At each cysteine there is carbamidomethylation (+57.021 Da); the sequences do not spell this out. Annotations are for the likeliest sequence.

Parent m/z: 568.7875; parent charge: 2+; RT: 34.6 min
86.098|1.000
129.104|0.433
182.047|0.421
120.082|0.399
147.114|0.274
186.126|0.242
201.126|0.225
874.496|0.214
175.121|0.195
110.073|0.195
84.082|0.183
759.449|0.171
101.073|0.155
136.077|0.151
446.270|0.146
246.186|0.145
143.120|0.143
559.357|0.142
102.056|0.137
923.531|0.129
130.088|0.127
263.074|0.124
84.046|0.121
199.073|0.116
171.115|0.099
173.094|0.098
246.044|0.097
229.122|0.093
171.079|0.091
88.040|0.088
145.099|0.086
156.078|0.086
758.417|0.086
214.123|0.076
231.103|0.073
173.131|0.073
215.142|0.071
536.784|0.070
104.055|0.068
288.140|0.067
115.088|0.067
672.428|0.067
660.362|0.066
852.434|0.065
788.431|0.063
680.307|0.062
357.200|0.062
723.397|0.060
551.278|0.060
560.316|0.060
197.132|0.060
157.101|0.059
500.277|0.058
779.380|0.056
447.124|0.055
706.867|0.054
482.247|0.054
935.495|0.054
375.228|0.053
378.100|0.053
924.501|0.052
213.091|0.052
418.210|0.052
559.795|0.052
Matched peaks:
ion	m/z
y1 +K	147.114
y2 +V	246.186
y3 +E	375.228
y4 +A	446.270
y5 +I	559.357
y6 +I	672.428
y7 +S	759.449
y8 +D	874.496
b2 +DM(ox)	263.074
b3 +D	378.100
y1-18	129.104
y1-17	130.088
b2-64	199.073
b4-18	447.124
a1	88.040
parent-64^2	536.784
immonium E-18	84.046
immonium K-17	84.082
immonium L/I	86.098
immonium E	102.056
immonium M	104.055
Plausible peptides:
1) DM(ox)DSIIAEVK (confidence 99%)
Modifications: oxidation on M2
Cleavages seen: 8 of 9
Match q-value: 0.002
Source protein: Keratin, type II cytoskeletal 8 (KRT8, P05787)
Observed mass: 1135.560 Da
Specificity: one end was not made by the enzyme
Residues the ladder does not order: D1-M2

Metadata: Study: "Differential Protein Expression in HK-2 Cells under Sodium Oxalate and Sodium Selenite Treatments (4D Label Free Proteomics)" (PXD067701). Species: Homo sapiens. Sample details: strain: HK-2; material: cells; treatment: sodium oxalate. enzyme=trypsin. Data were collected with HCD fragmentation on Q Exactive.